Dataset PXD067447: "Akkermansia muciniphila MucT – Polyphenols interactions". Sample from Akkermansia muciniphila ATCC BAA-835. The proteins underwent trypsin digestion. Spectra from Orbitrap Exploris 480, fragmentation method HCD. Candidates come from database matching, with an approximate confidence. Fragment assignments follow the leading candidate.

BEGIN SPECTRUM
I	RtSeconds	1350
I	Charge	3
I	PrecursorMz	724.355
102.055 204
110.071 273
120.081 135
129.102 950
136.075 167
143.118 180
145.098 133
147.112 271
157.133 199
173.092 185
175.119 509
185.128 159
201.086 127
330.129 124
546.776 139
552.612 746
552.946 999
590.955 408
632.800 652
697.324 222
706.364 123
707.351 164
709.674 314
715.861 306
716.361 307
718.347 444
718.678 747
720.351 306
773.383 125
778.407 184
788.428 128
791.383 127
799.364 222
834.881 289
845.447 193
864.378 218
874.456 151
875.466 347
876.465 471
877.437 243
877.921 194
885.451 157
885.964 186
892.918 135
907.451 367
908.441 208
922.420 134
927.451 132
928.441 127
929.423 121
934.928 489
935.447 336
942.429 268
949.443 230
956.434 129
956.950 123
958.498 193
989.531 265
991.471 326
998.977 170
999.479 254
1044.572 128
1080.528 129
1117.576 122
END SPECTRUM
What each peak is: y1 +R at 175.119, y7 at 778.407, y8 +E at 907.451, b2 +AT at 173.092, b7 at 773.383, b9^2 +YR at 546.776, b11^2 +GD at 632.800, b12^2 +E at 697.324, b17^2 at 942.429, b18^2 +L at 998.977, y16-NH3^2 at 934.928, y17-NH3^2 at 991.471, a2 at 145.098, p-H2O^3 at 718.347, p-NH3^3 at 718.678, immonium E at 102.055, immonium F at 120.081, immonium Y at 136.075, b18^2+i at 999.479
Putative peptide: ATIDDTRYRGDETNGFALR (0.90)
Modified residues: none | Monoisotopic mass: 2170.0403 Da | Backbone bonds with an ion: 7 of 18 | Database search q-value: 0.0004 | Protein: TonB-dependent receptor (Amuc_0336, B2UMW9) | Residues: 215-233 | Taxon: Akkermansia muciniphila | Neutral mass: 2170.043 Da | Order not shown by the fragments: A1-T2, I3-R7, Y8-R9, G10-D11, T13-A17